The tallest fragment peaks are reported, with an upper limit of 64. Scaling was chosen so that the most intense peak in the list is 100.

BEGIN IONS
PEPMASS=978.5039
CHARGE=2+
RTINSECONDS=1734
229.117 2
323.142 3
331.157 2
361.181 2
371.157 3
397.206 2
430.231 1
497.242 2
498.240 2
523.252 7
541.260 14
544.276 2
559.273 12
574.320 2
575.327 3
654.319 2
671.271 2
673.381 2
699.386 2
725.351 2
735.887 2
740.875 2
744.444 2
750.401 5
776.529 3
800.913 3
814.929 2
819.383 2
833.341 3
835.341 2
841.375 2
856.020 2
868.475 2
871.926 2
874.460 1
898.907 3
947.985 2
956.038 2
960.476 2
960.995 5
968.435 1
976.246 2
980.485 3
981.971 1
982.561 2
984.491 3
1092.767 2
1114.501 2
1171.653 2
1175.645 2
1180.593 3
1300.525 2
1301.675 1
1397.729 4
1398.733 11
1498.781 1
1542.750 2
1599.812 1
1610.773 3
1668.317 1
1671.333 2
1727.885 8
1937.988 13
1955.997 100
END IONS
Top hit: VEQTTPEAQVEAVQEGIK, probability 0.90
PTMs: none
Chemical formula: C83H138N22O32
Calculated monoisotopic mass: 1954.9848 Da
Residues whose order the peaks leave open: V1-E2, P6-E7, A8-A12, Q14-K18
Fragment assignments: 229.117 (b2+); 541.260 (b5-H2O+); 559.273 (b5+); 574.320 (y5+); 673.381 (y6+); 740.875 (y14-H2O++); 1171.653 (y11+); 1397.729 (y13+); 1498.781 (y14+); 1599.812 (y15+); 1727.885 (y16+); 1955.997 (parent+)

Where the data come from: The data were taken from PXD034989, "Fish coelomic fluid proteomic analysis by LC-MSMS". Sample conditions: organism: Oncorhynchus mykiss. The proteins were cleaved with trypsin. MS instrument: timsTOF Pro.